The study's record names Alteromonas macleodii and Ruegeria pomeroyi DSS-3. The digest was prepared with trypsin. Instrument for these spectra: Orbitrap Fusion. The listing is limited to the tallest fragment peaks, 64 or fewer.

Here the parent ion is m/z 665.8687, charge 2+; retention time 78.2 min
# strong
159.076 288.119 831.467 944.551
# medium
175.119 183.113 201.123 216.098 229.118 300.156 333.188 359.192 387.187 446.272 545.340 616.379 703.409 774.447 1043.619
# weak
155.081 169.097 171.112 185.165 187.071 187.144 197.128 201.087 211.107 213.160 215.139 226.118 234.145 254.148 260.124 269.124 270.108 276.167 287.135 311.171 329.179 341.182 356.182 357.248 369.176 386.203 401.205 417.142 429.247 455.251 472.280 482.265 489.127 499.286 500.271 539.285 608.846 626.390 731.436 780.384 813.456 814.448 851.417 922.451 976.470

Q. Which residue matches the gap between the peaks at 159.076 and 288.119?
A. The residue mass of glutamate (E) is 129.043, which matches the gap of 129.043.

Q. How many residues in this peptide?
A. The peptide is 14 residues long.

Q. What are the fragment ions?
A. 159.08 (b2) | 171.11 (internal-LG) | 175.12 (y1) | 185.17 (internal-VL-CO) | 201.09 (internal-AE) | 201.12 (internal-EV-CO) | 211.11 (internal-EV-H2O) | 213.16 (internal-VL) | 216.10 (internal-GAS) | 229.12 (internal-EV) | 260.12 (a3) | 270.11 (b3-H2O) | 276.17 (y2) | 287.14 (internal-GASA) | 288.12 (b3) | 300.16 (internal-AEV) | 329.18 (internal-LGAS) | 333.19 (y3) | 359.19 (a4) | 369.18 (b4-H2O) | 387.19 (b4) | 429.25 (y4-NH3) | 446.27 (y4) | 482.27 (b5-H2O) | 500.27 (b5) | 539.29 (b6-H2O) | 545.34 (y5) | 616.38 (y6) | 703.41 (y7) | 774.45 (y8) | 813.46 (y9-H2O) | 814.45 (y9-NH3) | 831.47 (y9) | 944.55 (y10) | 1043.62 (y11)

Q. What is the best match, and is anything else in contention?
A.
#1 SAEVLGASAVIGTR - secure